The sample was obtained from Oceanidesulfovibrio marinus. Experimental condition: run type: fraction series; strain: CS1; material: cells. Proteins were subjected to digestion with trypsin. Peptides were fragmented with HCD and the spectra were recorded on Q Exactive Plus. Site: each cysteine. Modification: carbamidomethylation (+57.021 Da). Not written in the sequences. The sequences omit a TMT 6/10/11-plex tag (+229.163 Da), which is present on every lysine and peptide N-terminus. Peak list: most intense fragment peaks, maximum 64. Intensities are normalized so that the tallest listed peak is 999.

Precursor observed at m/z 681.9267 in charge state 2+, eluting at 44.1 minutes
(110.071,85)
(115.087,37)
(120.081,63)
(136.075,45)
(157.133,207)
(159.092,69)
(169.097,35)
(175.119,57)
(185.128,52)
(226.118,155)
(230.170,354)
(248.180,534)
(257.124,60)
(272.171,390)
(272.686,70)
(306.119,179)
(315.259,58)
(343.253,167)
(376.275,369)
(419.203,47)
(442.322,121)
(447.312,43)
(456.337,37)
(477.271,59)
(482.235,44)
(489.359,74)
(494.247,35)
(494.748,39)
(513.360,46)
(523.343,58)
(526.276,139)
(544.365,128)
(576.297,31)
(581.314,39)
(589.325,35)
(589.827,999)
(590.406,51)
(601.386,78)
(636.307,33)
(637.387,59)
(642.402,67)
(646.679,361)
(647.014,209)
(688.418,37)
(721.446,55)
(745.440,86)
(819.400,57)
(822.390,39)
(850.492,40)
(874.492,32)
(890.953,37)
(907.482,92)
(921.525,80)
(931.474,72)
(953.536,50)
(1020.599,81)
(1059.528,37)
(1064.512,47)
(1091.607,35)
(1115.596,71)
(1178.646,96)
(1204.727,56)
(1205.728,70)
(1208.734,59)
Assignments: y1 at 376.275, y2 at 489.359, y3 at 590.406, y4 at 721.446, y5 at 850.492, y6 at 921.525, y7 at 1020.599, b1 at 343.253, b2 at 442.322, b3 at 513.360, b4 at 642.402, b6 at 874.492, a1 at 315.259, tag ion at 230.170
Possible identities:
* LVAEMTLK [0.99]
PTMs: only the fixed ones
Bond coverage: 7 of 7
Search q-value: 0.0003
Observed mass: 1361.839 Da